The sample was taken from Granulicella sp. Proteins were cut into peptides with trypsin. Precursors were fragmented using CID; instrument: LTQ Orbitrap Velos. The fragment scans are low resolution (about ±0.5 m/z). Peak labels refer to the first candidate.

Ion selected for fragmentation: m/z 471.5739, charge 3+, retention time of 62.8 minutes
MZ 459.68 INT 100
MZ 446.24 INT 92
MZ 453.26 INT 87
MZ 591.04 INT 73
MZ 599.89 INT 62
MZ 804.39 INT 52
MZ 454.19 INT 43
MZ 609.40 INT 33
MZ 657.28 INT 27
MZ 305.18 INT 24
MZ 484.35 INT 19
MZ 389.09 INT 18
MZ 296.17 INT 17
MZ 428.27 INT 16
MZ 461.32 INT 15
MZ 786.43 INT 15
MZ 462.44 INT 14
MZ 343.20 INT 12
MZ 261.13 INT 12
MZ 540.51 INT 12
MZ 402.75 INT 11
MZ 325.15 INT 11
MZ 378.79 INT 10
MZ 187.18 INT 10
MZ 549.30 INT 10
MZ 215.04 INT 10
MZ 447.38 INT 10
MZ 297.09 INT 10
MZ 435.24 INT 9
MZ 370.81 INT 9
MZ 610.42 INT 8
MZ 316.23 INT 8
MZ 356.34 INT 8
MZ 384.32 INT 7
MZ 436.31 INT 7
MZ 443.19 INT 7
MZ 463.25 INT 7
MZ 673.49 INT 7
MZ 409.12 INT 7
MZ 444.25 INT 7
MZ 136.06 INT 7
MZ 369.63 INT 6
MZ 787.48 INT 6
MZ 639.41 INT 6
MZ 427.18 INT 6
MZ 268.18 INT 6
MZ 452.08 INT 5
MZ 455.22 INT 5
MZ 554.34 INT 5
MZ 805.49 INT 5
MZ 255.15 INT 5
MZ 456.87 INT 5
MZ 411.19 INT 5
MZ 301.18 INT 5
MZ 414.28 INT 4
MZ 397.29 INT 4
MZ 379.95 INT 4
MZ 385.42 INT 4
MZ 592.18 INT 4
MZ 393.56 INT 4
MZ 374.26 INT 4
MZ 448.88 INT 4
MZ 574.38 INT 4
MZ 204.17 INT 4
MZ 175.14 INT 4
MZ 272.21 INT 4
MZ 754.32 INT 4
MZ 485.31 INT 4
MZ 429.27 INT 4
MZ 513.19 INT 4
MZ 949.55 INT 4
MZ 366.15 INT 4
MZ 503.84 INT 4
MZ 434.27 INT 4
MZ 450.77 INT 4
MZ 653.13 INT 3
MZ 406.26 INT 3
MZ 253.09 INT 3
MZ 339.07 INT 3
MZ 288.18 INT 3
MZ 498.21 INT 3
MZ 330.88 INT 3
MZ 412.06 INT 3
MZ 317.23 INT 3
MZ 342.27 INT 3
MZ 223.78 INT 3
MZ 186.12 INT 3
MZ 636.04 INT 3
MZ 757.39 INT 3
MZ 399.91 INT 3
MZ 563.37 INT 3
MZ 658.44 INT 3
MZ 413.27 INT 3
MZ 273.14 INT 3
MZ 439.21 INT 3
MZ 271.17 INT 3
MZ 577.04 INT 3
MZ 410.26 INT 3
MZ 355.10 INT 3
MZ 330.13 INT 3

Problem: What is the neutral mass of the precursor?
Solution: 1411.700 Da. Working: subtract the proton mass 1.00728 from the m/z, then multiply by 3.

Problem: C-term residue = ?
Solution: Arginine, written R.

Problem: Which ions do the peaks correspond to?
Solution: 175.14 [y(1) +R] | 389.09 [y(3) +TI] | 446.24 [y(4) +G] | 609.40 [y(5) +Y] | 305.18 [y(5)++] | 378.79 [y(6)++ +F] | 549.30 [y(9)++ +PED] | 599.89 [y(10)++ +T] | 215.04 [b(2) +TL] | 316.23 [b(3) +T] | 657.28 [b(6) +PED] | 804.39 [b(7) +F] | 402.75 [b(7)++] | 484.35 [b(8)++ +Y] | 271.17 [y(2)-NH3] | 428.27 [y(4)-H2O] | 187.18 [a(2)] | 136.06 [imm. Y] | 447.38 [y(4) iso1] | 610.42 [y(5) iso1] | 658.44 [b(6) iso1] | 805.49 [b(7) iso1]

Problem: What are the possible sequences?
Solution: TLTPEDFYGTIR (secure)

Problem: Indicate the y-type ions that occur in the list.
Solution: y1, y3, y4, y5, y6, y9 and y10.

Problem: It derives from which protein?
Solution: DNA-directed RNA polymerase subunit beta (rpoB, A0A7W8E3P8, Granulicella aggregans), residues 486 to 497 (shared; other genes: 1).

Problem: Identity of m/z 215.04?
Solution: m/z 215.04: b(2), the first 2 residues (TL), charge 1+.

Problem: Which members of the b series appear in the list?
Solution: b2, b3, b6, b7 and b8.